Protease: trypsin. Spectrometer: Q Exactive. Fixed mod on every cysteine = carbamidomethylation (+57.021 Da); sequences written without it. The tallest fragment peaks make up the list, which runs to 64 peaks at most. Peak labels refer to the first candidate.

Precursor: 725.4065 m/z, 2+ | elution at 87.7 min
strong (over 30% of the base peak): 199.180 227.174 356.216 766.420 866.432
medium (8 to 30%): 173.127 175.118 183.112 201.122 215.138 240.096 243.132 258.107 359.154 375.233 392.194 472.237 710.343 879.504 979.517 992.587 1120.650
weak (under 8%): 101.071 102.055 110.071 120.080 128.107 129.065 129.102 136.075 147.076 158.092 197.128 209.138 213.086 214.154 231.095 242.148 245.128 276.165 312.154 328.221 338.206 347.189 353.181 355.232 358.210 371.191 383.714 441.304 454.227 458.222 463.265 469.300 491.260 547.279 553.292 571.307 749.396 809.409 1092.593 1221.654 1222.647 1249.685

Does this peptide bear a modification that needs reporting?
None.

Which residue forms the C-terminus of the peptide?
R = arginine.

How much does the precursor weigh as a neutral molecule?
1448.798 Da [(m/z − 1.00728) × 2].

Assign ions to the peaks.
175.12  y1
276.17  y2
375.23  y3
766.42  y6
383.71  y6(2+)
879.50  y7
992.59  y8
1120.65  y9
1249.69  y10
201.12  b2
458.22  b4
571.31  b5
158.09  y1-17
358.21  y3-17
749.40  y6-17
183.11  b2-18
312.15  b3-18
553.29  b5-18
173.13  a2
353.18  internal EQL-18
355.23  internal QLI
359.15  internal TEQ
371.19  internal EQL
392.19  internal PFF
472.24  internal TEQL
491.26  internal PFFV
101.07  Q immonium
102.06  E immonium
120.08  F immonium

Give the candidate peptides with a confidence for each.
VTEQLIPFFVTR, probability 99%
Probable second peptide in the scan: LLEIIGVYGDSLR, 2+, precursor 724.41. Ions: b2 227.17, b3 356.22, b4 469.30, y5 547.28, y6 710.34, y7 809.41, y8 866.43, y9 979.52, y10 1092.59